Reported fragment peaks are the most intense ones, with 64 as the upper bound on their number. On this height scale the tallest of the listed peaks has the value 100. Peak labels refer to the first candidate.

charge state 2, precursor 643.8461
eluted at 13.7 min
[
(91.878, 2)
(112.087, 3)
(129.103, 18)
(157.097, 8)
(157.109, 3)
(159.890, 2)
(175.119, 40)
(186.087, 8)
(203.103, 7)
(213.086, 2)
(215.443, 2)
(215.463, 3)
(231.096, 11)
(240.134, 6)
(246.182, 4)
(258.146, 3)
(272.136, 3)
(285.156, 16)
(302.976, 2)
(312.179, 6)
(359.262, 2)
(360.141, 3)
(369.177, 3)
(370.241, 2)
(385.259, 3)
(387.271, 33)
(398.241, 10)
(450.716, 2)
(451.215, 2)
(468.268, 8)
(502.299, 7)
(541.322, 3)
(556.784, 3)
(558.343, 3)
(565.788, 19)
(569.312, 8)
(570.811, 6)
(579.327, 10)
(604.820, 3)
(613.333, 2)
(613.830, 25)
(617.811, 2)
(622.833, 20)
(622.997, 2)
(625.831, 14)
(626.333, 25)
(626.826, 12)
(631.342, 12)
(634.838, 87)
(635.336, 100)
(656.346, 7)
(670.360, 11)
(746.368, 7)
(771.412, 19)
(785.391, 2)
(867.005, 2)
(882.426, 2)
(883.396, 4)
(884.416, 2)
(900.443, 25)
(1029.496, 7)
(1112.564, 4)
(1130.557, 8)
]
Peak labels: 175.12 (y1 +R) | 387.27 (y3 +LV) | 502.30 (y4 +D) | 631.34 (y5 +E) | 746.37 (y6 +D) | 579.33 (y9^2 +VRR) | 541.32 (b4) | 656.35 (b5 +D) | 785.39 (b6 +E) | 450.72 (b7^2 +D) | 1112.56 (b9 +LV) | 556.78 (b9^2) | 157.11 (y1-H2O) | 370.24 (y3-NH3) | 613.33 (y5-H2O) | 570.81 (y9-NH3^2) | 883.40 (b7-NH3) | 634.84 (precursor-H2O^2) | 635.34 (precursor-NH3^2) | 272.14 (internal-RD) | 112.09 (imm(R-NH3)) | 451.22 (b7^2 13C)
Assignment: EVRRDEDLVR (secure, 99%)
Molecular formula: C52H91N19O19 | Calculated mass: 1285.6739 Da | Error: +2.9 ppm | Backbone bonds with an ion: 6 of 9 | Protein: Ribonuclease E (FRAAL1923, Q0RPG0) | Residues: 707-716 | Organism: Frankia alni | Measured neutral mass: 1285.678 Da | Stretches of unproven order: V2-R4, L8-V9
Likely co-fragmented peptide: GVTEETTTGVHR (2+, m/z 643.82): 157.10 (b2) | 258.15 (b3) | 312.18 (y2) | 468.27 (y4) | 569.31 (y5) | 670.36 (y6) | 771.41 (y7) | 1029.50 (y9)

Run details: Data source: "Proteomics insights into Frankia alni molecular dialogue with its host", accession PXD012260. Material from Frankia alni ACN14a was analysed. Experimental condition: strain: ACN14a. Peptides were produced with trypsin as the protease. MS/MS acquired on Q Exactive.